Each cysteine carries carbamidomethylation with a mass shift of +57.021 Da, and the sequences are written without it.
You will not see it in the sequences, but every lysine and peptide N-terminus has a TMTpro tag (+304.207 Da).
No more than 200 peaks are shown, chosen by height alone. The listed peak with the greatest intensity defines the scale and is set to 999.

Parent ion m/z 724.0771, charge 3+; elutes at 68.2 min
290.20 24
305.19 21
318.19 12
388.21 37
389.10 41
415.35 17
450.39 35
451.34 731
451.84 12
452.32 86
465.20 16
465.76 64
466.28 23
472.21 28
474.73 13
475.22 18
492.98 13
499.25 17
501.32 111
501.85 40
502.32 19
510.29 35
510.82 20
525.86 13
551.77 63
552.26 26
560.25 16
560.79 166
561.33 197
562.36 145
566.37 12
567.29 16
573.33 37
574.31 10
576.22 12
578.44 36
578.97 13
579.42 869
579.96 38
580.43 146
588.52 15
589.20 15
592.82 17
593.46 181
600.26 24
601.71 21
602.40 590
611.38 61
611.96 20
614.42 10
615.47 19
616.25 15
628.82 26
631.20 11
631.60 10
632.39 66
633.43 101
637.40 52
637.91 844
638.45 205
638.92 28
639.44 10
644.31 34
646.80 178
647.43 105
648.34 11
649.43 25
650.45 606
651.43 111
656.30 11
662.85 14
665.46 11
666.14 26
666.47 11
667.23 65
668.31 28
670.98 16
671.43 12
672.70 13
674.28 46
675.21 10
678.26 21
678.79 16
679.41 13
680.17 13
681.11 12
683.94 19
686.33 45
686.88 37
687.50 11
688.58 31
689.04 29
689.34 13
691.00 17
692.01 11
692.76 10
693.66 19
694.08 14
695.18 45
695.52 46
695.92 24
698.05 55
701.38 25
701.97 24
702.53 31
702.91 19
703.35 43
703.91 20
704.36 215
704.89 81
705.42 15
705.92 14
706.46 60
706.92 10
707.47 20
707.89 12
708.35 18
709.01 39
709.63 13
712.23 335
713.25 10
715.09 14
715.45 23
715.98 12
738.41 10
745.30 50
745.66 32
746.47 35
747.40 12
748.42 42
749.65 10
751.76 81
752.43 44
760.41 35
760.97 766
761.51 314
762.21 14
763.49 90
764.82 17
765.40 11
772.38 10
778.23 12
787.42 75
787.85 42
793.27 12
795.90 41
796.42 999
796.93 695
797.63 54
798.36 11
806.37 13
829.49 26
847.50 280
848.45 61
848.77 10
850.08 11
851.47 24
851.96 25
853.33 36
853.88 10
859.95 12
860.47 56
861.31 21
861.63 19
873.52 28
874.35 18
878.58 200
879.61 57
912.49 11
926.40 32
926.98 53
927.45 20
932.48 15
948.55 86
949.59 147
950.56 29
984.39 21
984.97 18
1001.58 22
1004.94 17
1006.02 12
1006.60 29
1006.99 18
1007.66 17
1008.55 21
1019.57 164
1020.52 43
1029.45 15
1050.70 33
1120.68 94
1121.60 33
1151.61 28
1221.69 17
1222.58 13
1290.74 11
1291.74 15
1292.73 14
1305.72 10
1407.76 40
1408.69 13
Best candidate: GADVTVTATTADLAQK, 0.99
PTMs: only the fixed ones
Chemical formula: C81[13C]14H162N20[15N]4O32
Intensity explained: 59%
Cleavages seen: 12 of 15
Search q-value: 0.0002
From protein: Putative ATPase (KY5_1602, A0A291Q4D4)
Protein positions: 103-118
Species: Streptomyces formicae
Precursor neutral mass: 2169.209 Da
Order not fixed by the main ion series: G1-V4
Peak annotations: 451.34 -> y1, 579.42 -> y2, 650.45 -> y3, 763.49 -> y4, 878.58 -> y5, 949.59 -> y6, 1050.70 -> y7, 1151.61 -> y8, 712.23 -> y11++, 647.43 -> b4, 748.42 -> b5, 847.50 -> b6, 948.55 -> b7, 1019.57 -> b8, 1120.68 -> b9, 560.79 -> b9++, 646.80 -> b11++, 1407.76 -> b12, 704.36 -> b12++, 760.97 -> b13++, 796.42 -> b14++, 632.39 -> y3-H2O, 633.43 -> y3-NH3, 829.49 -> b6-H2O, 1001.58 -> b8-H2O, 501.32 -> b8-H2O++, 602.40 -> b10-H2O++, 637.91 -> b11-H2O++, 648.34 -> b4 isotope, 651.43 -> y3 isotope, 848.45 -> b6 isotope, 879.61 -> y5 isotope, 950.56 -> y6 isotope, 1020.52 -> b8 isotope, 1121.60 -> b9 isotope, 1408.69 -> b12 isotope

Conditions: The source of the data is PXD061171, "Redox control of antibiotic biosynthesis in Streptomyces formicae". In terms of species, the sample is from Streptomyces formicae. Protease used: trypsin. Spectra were recorded on Orbitrap Eclipse using CID fragmentation. MS2 resolution: low (0.5 m/z tolerance).